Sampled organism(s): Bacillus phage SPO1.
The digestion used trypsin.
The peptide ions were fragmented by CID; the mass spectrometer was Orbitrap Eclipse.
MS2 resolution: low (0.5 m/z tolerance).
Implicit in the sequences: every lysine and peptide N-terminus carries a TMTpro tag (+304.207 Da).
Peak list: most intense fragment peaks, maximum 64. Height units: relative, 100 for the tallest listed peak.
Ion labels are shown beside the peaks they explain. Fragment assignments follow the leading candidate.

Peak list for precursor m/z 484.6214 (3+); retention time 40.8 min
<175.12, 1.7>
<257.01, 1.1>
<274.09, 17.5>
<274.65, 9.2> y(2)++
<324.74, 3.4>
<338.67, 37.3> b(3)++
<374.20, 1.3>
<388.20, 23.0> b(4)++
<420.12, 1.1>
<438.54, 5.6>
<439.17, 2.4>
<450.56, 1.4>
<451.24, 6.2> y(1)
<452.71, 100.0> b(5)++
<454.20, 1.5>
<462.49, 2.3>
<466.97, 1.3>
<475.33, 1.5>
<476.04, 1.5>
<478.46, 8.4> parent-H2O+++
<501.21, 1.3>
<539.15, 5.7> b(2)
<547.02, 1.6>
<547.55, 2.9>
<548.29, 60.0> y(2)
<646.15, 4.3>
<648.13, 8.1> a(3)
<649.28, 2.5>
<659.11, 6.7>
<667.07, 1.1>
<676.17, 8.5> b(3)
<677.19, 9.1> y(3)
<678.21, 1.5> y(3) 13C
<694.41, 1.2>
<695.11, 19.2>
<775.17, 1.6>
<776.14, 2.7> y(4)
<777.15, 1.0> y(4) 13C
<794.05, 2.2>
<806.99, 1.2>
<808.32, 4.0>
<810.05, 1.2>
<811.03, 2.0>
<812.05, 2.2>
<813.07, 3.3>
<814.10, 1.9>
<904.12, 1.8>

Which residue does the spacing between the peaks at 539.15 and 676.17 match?
Observed 137.02, residue mass 137.06, matched to histidine (H).

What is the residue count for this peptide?
A total of 7 residues.

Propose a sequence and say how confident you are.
{"YAHVEPK": "high, 99%"}

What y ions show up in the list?
y1, y2, y3 and y4.